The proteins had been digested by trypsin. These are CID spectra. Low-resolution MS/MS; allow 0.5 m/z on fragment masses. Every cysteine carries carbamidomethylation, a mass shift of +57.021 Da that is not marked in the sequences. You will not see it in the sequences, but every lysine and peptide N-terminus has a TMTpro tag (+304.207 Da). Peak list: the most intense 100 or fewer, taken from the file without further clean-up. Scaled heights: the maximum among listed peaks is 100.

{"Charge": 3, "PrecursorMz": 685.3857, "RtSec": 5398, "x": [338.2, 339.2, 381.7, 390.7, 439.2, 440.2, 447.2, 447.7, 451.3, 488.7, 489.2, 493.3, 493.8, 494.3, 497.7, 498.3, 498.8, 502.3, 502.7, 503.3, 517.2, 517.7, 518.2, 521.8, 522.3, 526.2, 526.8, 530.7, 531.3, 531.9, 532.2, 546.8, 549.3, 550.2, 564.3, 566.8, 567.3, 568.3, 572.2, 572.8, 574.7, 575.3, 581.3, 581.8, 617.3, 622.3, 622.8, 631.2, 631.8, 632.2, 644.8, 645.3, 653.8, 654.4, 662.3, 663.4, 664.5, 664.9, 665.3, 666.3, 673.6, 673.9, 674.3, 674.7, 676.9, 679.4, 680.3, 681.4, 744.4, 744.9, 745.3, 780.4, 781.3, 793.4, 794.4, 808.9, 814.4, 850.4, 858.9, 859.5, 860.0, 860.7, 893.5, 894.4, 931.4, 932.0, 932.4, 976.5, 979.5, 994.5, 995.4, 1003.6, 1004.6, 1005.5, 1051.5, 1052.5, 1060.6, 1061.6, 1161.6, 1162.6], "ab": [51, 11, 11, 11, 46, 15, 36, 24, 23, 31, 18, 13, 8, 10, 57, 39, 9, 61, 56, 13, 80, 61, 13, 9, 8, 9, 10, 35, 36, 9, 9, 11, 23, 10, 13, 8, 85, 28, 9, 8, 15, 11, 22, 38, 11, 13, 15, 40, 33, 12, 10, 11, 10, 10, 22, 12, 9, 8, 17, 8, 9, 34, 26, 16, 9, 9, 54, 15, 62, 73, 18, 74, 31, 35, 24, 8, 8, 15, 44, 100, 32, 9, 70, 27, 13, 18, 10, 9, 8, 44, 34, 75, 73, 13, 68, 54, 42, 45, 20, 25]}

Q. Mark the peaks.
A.
859.5  b_14^2
567.3  y_4
1003.6  y_8
780.4  b_5
744.9  b_12^2
893.5  b_6
1051.5  b_8
502.3  y_8^2
680.3  y_5
1052.5  b_8+i
338.2  y_2
439.2  y_3
994.5  b_7
1060.6  y_9
631.2  b_10^2
531.3  y_9^2
793.4  y_6
995.4  b_7+i
781.3  b_5+i
568.3  y_4+i
894.4  b_6+i
581.3  y_10^2
662.3  y_5-H2O
1161.6  y_10
665.3  b_4
681.4  y_5+i
440.2  y_3+i
574.7  b_9^2
564.3  b_3
493.3  b_2
663.4  y_5-H2O+i
526.2  b_8^2
976.5  b_7-H2O
666.3  b_4+i
808.9  b_13^2

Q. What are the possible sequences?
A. STATDITGPIILQTYR
Estimated confidence: very high
Not ruled out: none

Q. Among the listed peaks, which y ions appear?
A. y2, y3, y4, y5, y6, y8, y9 and y10.

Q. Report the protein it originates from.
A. Putative neutrophil cytosol factor 1B (NCF1B, A6NI72), residues 148 to 163 (not unique: other genes encoding it, 2).

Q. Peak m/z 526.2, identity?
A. That peak, m/z 526.2, is b_8^2: the first 8 residues (STATDITG), charge 2+.